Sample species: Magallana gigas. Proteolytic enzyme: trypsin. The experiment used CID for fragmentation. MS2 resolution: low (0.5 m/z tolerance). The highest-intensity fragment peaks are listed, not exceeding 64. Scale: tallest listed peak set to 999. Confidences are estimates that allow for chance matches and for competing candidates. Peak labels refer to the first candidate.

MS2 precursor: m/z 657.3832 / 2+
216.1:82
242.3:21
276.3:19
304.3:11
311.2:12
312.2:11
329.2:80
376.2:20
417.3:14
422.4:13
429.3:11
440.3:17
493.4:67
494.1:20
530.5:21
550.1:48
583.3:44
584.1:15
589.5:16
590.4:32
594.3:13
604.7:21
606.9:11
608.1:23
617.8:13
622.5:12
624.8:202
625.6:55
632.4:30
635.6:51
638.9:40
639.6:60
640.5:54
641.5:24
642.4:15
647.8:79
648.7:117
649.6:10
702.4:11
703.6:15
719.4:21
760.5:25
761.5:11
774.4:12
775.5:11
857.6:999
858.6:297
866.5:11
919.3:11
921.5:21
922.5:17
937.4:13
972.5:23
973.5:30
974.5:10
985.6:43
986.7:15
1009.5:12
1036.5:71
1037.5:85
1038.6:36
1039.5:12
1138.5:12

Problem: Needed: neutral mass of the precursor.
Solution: 1312.752 Da, calculated as (m/z − 1.00728) × 2.

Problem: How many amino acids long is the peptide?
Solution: 13 residues in total.

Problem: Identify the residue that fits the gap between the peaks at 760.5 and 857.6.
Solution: It works out to 97.1, which fits proline (P) (residue mass 97.1).

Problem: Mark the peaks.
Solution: {"b2": 216.1, "b3": 329.2, "y10++": 493.4, "y11++": 550.1, "a6": 583.3, "y6": 632.4, "parent-H2O++": 648.7, "y8": 760.5, "y8 iso1": 761.5, "y9": 857.6, "y9 iso1": 858.6, "y10": 985.6, "y10 iso1": 986.7}

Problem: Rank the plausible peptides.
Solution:
#1 TNLKPGAGVVTTR [99%]

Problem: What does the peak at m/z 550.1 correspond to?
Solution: Assignment for m/z 550.1: y11++, i.e. the last 11 residues (LKPGAGVVTTR), charge 2+.